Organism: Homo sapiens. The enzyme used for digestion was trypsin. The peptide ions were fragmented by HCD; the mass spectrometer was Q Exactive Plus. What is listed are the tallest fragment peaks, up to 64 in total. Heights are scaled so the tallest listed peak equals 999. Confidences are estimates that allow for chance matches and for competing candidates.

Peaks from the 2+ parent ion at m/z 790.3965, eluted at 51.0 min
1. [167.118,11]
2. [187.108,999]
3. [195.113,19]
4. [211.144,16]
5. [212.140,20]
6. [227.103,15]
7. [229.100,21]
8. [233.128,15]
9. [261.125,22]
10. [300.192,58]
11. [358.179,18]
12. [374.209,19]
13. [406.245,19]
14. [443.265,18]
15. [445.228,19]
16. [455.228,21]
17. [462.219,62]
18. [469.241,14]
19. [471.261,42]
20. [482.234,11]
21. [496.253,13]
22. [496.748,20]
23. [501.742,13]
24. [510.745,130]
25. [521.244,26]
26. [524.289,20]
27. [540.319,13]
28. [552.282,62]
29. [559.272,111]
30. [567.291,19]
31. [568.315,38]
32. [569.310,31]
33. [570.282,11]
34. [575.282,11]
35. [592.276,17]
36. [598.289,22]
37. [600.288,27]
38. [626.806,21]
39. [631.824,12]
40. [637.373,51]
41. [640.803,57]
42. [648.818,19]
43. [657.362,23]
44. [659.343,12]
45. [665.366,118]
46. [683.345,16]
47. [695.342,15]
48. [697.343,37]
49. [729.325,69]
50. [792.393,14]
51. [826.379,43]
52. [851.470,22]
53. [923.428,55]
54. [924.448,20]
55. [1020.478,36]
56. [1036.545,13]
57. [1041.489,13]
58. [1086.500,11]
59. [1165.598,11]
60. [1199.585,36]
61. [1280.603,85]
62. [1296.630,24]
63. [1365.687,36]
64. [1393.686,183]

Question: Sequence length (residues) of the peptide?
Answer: 13 residues.

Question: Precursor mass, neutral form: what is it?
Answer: First m/z − 1.00728, then × 2: 1578.778 Da.

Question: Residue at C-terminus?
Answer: Alanine, symbol A.

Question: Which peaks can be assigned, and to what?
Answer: {"187.108": "y2", "300.192": "y3", "657.362": "y6", "851.470": "y8", "229.100": "b2", "600.288": "b4", "729.325": "b5", "826.379": "b6", "923.428": "b7", "462.219": "b7²⁺", "1020.478": "b8", "510.745": "b8²⁺", "559.272": "b9²⁺", "1280.603": "b10", "640.803": "b10²⁺", "1393.686": "b11", "697.343": "b11²⁺", "501.742": "b8-H2O²⁺", "1365.687": "a11", "167.118": "int. PP-CO", "195.113": "int. PP", "211.144": "int. LP", "227.103": "int. PE", "233.128": "int. PY-CO", "261.125": "int. PY", "358.179": "int. PPY", "374.209": "int. PYL", "455.228": "int. PPPY", "469.241": "int. PEK[GG]", "471.261": "int. PPYL", "552.282": "int. PPPPY", "568.315": "int. PPPYL", "665.366": "int. PPPPYL", "792.393": "int. PEK[GG]EPP"}

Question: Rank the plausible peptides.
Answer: MPEK[GG]EPPPPYLPA
Est. probability: 0.98
Next best: n/a

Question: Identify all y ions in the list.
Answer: y2, y3, y6 and y8.

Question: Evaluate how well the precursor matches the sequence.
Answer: Against the calculated m/z of 790.3949, the error is +2.0 ppm.

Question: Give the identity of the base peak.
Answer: That's y2 at m/z 187.108, in other words the last 2 residues (PA), charge 1+.

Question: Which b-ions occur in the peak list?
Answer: b2, b4, b5, b6, b7, b8, b9, b10 and b11.